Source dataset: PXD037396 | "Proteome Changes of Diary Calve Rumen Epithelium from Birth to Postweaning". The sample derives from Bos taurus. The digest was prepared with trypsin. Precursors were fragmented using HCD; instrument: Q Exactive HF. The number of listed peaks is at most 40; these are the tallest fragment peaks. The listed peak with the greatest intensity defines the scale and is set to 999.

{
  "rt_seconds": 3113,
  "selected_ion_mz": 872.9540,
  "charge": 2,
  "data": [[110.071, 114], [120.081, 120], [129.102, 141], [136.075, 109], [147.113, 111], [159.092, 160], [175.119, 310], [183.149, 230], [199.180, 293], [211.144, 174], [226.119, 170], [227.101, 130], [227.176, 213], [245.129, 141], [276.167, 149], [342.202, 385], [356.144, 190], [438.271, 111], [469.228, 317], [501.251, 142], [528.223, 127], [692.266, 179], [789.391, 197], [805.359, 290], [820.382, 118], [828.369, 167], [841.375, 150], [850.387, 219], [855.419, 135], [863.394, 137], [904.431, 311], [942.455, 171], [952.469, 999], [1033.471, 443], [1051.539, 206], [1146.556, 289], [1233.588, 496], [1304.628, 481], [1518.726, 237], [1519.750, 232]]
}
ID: ILDVASLEVLNEC[+57.0215]NR
Probability correct: 99%
Modified residues: carbamidomethylation on C13 | Chemical formula: C73H125N21O26S | Calculated mass: 1743.8825 Da | Error: +6.3 ppm | Explained intensity: 40% | Backbone bonds with an ion: 9 of 14 | Measured neutral mass: 1743.893 Da | Order not fixed by the main ion series: L10-N14
Fragment matches:
y10: 1233.588
y11: 1304.628
y8: 1033.471
b3: 342.202
y7: 904.431
y1: 175.119
a2: 199.180
y6: 805.359
y9: 1146.556
y13: 1518.726
b2: 227.176